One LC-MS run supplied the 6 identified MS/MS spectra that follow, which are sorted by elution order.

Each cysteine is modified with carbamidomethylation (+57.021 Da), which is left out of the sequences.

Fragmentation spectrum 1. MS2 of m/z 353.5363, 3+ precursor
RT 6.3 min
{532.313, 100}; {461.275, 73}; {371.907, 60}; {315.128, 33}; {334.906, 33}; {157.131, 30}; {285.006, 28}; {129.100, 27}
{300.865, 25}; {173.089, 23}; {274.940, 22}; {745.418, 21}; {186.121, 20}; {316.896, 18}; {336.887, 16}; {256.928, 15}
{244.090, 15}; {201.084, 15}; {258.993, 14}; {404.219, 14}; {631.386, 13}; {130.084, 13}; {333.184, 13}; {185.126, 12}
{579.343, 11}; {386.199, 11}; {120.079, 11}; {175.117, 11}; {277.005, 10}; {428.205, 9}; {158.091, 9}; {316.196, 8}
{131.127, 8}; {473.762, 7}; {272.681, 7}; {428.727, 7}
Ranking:
#1 LAENVAGTRK, high
Ion assignments: 461.275 -> y4, 532.313 -> y5, 631.386 -> y6, 316.196 -> y6^2+, 745.418 -> y7, 185.126 -> b2, 428.205 -> b4, 129.100 -> y1-18, 130.084 -> y1-17, 428.727 -> y8-18^2+, 157.131 -> a2, 315.128 -> internal-AEN

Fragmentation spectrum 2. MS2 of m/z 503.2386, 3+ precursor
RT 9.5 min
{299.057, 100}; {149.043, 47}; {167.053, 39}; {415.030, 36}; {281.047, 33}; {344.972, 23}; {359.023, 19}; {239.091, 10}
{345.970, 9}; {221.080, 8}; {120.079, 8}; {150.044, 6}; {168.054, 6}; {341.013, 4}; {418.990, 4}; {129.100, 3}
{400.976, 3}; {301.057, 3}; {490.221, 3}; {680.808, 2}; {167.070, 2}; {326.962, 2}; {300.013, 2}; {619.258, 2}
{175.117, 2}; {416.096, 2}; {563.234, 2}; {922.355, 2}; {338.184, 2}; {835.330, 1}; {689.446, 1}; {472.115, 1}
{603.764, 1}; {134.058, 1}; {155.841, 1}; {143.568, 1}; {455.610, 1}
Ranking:
#1 FGPKDKDTEDEAR, fairly high
Ion assignments: 175.117 -> y1, 490.221 -> y4, 619.258 -> y5, 835.330 -> y7, 603.764 -> y10^2+, 680.808 -> y12^2+, 120.079 -> F immonium

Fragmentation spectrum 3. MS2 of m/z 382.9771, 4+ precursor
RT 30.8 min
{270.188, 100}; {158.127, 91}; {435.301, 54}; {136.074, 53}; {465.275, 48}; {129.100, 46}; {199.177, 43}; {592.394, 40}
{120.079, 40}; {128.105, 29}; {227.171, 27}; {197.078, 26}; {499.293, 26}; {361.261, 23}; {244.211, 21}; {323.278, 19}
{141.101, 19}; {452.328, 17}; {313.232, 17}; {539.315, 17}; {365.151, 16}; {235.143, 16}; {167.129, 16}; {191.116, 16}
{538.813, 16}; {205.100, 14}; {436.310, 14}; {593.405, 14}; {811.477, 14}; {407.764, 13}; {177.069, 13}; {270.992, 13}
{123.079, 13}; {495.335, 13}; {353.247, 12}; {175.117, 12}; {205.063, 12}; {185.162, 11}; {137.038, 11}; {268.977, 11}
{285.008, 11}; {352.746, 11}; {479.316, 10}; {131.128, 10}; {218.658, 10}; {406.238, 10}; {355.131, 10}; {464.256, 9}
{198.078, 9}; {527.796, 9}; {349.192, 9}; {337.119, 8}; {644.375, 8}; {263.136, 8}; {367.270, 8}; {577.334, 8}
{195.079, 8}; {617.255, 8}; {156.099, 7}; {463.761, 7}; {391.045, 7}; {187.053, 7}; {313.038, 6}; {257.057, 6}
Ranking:
#1 YVLVKDPSKPQVR, fairly high
Ion assignments: 175.117 -> y1, 499.293 -> y4, 811.477 -> y7, 406.238 -> y7^2+, 527.796 -> y9^2+, 577.334 -> y10^2+, 263.136 -> b2, 235.143 -> a2, 136.074 -> Y immonium

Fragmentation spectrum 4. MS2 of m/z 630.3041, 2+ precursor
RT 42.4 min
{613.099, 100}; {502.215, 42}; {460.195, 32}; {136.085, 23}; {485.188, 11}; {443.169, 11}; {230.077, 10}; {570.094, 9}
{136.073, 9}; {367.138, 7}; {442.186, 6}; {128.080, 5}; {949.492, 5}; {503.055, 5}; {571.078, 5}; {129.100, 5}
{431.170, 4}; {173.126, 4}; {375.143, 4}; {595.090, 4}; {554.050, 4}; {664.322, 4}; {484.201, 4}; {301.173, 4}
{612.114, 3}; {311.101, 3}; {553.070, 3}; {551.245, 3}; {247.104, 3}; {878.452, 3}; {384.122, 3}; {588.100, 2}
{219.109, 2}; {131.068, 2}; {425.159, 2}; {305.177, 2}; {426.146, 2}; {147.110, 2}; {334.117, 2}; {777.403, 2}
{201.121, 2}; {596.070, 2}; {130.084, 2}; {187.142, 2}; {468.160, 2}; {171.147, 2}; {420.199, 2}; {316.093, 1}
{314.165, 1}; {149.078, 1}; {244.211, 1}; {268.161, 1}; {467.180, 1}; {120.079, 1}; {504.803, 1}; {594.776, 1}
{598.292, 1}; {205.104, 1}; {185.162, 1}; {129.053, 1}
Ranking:
#1 YM[Oxidation]ATIIMDSAK, fairly high
Ion assignments: 147.110 -> y1, 305.177 -> y3, 420.199 -> y4, 551.245 -> y5, 664.322 -> y6, 777.403 -> y7, 878.452 -> y8, 949.492 -> y9, 311.101 -> b2, 129.100 -> y1-18, 130.084 -> y1-17, 201.121 -> y2-17, 247.104 -> b2-64, 598.292 -> p-64^2+, 136.073 -> Y immonium

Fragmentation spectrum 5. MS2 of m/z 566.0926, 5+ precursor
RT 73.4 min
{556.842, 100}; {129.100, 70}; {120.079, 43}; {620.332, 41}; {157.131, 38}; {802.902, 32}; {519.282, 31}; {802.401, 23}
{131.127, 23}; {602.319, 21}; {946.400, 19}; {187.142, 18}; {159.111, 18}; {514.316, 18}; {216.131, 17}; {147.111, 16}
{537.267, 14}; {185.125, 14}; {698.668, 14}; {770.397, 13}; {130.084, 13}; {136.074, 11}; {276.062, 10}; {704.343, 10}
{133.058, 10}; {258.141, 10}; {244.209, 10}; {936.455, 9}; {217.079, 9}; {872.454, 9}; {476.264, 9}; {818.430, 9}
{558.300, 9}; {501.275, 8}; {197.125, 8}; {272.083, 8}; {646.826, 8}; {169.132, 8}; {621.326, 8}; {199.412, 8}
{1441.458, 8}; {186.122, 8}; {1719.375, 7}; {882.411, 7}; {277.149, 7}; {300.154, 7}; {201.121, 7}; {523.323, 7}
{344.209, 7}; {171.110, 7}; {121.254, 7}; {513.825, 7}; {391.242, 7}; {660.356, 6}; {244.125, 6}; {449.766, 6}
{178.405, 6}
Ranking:
#1 KGVSFTIDCSKPVDDKIM[Oxidation]EIASLEK, fairly high
Ion assignments: 147.111 -> y1, 476.264 -> y4, 936.455 -> y8, 646.826 -> y11^2+, 704.343 -> y12^2+, 802.401 -> y14^2+, 698.668 -> y18^3+, 186.122 -> b2, 519.282 -> b5, 620.332 -> b6, 129.100 -> y1-18, 130.084 -> y1-17, 258.141 -> y2-18, 872.454 -> y8-64, 501.275 -> b5-18, 602.319 -> b6-18, 244.125 -> internal-GVS, 120.079 -> F immonium, 802.902 -> y14^2+ iso1

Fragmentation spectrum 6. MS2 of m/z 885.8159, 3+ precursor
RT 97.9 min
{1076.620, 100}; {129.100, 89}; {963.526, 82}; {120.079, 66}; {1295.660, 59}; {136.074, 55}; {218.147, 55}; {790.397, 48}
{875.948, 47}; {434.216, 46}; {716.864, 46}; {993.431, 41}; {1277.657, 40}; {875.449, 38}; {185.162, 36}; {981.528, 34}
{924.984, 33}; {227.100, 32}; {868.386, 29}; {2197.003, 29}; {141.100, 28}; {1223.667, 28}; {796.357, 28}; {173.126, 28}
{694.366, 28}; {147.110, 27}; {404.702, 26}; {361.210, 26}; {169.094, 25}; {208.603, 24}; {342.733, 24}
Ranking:
#1 LVPIREEDEITHFIGVLLFTDAK, fairly high
Ion assignments: 147.110 -> y1, 218.147 -> y2, 434.216 -> y4, 694.366 -> y6, 963.526 -> y9, 1076.620 -> y10, 1295.660 -> b11, 716.864 -> b12^2+, 790.397 -> b13^2+, 875.449 -> b15^2+, 924.984 -> b16^2+, 981.528 -> b17^2+, 129.100 -> y1-18, 1277.657 -> b11-18, 185.162 -> a2, 120.079 -> F immonium, 875.948 -> b15^2+ iso1

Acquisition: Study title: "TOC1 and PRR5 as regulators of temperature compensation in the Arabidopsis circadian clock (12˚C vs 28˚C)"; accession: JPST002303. The sample was taken from Arabidopsis thaliana. enzyme=trypsin. Acquisition details: instrument Orbitrap Exploris 480, fragmentation HCD.